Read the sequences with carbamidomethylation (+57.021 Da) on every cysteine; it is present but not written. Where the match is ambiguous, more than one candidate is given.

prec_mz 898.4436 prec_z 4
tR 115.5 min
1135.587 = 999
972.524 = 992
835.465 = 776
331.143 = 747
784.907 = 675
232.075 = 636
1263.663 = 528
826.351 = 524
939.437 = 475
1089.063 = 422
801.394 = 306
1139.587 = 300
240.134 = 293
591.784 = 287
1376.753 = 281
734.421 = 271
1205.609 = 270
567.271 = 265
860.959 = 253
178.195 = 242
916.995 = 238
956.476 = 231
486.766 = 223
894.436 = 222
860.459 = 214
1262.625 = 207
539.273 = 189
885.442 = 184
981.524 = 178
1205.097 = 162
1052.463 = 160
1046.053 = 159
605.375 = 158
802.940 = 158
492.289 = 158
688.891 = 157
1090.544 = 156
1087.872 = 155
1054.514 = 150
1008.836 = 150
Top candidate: ACVVHGSDLKDMTSEQLDDILKYHTEIVFAR, almost certain
PTMs: only the fixed ones
Formula: C156H248N42O51S2
Calculated monoisotopic mass: 3589.7545 Da
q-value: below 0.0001
Protein: Sodium/potassium-transporting ATPase subunit alpha-1 (ATP1A1, P05023)
Position in protein: 662-692
Protein's organism: Homo sapiens
Neutral mass: 3589.745 Da
Residues the ladder does not order: A1-C2, G6-D8, S14-Q16, D19-I20, L21-K22, V28-R31
Peak annotations: 232.075 (b2); 331.143 (b3); 486.766 (y8^2); 492.289 (y4); 539.273 (a5); 567.271 (b5); 591.784 (b11^2); 605.375 (y5); 688.891 (y11^2); 734.421 (y6); 802.940 (y13^2); 826.351 (b8); 835.465 (y7); 860.459 (y14^2); 860.959 (y14^2+i); 916.995 (y15^2); 939.437 (b9); 972.524 (y8); 1008.836 (y26^3); 1054.514 (y27^3); 1089.063 (y18^2); 1135.587 (y9); 1139.587 (y19^2); 1205.097 (y20^2); 1262.625 (y21^2); 1376.753 (y11)

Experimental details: The sample material stems from Homo sapiens. Experimental condition: material: retinal pigment epithelium, organelle-enriched fraction; clinical group: no AMD (Minnesota Grading System stage 1). The digestion used trypsin. For these measurements the instrument was Orbitrap Fusion Lumos.